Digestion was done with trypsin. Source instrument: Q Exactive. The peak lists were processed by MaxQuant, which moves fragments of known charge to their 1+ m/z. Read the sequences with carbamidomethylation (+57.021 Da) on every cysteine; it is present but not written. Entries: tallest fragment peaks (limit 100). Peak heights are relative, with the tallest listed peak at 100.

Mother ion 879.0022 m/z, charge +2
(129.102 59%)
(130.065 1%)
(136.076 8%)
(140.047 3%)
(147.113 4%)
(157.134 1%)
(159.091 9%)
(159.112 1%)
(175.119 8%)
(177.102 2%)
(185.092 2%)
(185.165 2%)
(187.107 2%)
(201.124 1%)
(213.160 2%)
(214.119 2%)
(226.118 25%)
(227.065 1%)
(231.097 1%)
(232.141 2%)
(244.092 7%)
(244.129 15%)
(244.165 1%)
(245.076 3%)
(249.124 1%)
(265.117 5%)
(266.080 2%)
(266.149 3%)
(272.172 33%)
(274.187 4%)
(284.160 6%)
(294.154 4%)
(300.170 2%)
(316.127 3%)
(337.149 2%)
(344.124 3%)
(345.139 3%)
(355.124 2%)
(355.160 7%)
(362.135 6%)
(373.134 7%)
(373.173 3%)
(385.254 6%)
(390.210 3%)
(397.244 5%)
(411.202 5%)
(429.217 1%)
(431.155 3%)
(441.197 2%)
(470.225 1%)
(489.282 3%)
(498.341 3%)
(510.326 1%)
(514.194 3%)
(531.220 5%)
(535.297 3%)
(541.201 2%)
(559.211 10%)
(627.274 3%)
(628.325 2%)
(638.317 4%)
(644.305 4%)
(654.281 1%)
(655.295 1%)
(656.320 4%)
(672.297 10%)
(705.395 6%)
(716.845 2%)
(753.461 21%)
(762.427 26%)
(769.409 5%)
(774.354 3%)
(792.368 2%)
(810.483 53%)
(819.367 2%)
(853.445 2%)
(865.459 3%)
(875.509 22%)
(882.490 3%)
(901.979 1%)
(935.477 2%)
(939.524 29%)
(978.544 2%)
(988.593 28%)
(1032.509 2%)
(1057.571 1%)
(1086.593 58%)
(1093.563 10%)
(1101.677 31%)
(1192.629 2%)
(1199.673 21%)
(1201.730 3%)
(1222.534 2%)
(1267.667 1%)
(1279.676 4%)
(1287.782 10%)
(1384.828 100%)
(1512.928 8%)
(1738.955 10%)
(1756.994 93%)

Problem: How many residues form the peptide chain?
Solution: 17 residues.

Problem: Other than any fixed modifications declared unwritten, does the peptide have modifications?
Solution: Modified: yes (acetylation on the N-terminus).

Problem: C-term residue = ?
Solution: R = arginine.

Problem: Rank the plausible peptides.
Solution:
1. (ac)-SDKPSVIILGGLGFVGR (prob. 0.99)

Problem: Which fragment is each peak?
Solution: {"y1": 175.119, "b2-H2O": 227.065, "y2": 232.141, "b2": 245.076, "PSV-H2O internal": 266.149, "PSV internal": 284.160, "b3-H2O": 355.160, "b3": 373.173, "PSVI internal": 397.244, "b4": 470.225, "b9-H2O++": 489.282, "PSVII internal": 510.326, "y5": 535.297, "b6-H2O": 638.317, "b6": 656.320, "y7": 705.395, "y8": 762.427, "b7": 769.409, "b8-NH3": 865.459, "y9": 875.509, "b8": 882.490, "b9-NH3": 978.544, "y10": 988.593, "y11": 1101.677, "y13": 1287.782, "y14": 1384.828, "y15": 1512.928, "p": 1756.994}